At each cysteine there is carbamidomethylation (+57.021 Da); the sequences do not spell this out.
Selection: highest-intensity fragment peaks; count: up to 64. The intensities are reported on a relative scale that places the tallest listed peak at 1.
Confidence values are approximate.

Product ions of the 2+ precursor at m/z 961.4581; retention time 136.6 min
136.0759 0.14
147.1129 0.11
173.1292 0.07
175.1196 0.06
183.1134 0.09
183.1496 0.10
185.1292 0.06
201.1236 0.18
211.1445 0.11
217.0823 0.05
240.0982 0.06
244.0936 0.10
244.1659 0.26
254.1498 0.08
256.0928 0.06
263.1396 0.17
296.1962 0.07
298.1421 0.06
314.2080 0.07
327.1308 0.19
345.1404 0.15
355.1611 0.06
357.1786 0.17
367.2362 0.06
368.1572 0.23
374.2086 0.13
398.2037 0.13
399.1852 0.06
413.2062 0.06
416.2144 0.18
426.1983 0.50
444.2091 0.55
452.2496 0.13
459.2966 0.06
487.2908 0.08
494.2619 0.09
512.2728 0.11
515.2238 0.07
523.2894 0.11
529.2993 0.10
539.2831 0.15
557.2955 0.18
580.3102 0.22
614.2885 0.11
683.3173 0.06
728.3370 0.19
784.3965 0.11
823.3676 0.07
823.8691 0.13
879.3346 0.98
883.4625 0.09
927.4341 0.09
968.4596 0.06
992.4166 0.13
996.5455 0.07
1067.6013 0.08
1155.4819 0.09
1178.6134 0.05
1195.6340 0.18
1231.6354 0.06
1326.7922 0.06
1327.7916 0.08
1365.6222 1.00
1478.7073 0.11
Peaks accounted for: 147.1129 is y1 | 879.3346 is y7 | 992.4166 is y8 | 1155.4819 is y9 | 1365.6222 is y11 | 683.3173 is y11++ | 1478.7073 is y12 | 244.0936 is b3 | 345.1404 is b4 | 444.2091 is b5 | 557.2955 is b6 | 327.1308 is b4-H2O | 426.1983 is b5-H2O | 539.2831 is b6-H2O | 416.2144 is a5 | 529.2993 is a6 | 173.1292 is internal TV-CO | 183.1134 is internal TV-H2O | 183.1496 is internal IP-CO | 201.1236 is internal TV | 211.1445 is internal IP | 217.0823 is internal DT | 296.1962 is internal TVI-H2O | 314.2080 is internal TVI | 374.2086 is internal PLY | 487.2908 is internal IPLY | 136.0759 is imm. Y
Candidate: AGDTVIPLYIPQ[Deamidated]CGECK [confident]
Modifications: deamidation on Q12 | Formula: C83H132N20O28S2 | Intensity explained: 60% | Backbone bonds with an ion: 8 of 16 | Protein: Alcohol dehydrogenase class-3 (ADH5, P11766) | Observed mass: 1920.902 Da

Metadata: Sample origin: Homo sapiens. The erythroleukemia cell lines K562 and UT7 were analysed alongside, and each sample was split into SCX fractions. Recorded for this sample: strain: K562; material: cultured cells; fraction: SCX fraction 1; method: Q Exactive, label-free. Digest: trypsin. Fragmentation = HCD.